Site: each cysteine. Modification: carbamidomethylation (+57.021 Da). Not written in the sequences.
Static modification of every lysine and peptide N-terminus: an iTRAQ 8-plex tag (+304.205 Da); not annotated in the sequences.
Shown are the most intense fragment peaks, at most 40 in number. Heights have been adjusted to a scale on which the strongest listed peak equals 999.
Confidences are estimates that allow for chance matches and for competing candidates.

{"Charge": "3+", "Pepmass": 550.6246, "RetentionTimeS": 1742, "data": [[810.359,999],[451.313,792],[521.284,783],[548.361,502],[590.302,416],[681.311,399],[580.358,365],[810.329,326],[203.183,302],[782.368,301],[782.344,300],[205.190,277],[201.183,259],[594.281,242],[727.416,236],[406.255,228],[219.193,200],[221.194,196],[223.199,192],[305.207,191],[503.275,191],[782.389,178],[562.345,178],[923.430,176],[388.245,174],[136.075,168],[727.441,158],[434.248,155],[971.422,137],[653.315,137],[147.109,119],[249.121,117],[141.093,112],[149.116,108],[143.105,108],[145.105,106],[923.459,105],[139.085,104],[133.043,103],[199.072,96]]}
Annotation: 451.313 is y1 +K | 548.361 is y2 +P | 434.248 is b1 +E | 594.281 is b2 +C | 971.422 is b5-H2O | 406.255 is a1 | 133.043 is imm(C(cam)) | 136.075 is imm(Y)
ID: ECMYTIPK
Probability correct: 65%
Next best: ECVDYVEK [10%]
More than one sequence is compatible with the scan.
Observed mass: 1648.852 Da

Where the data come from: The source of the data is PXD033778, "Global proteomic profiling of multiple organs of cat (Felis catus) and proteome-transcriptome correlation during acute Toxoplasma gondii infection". The sample was prepared from Felis catus. Sample details: time: 7 days post-infection. Proteolysis was carried out with trypsin. Analysis was carried out on TripleTOF 5600.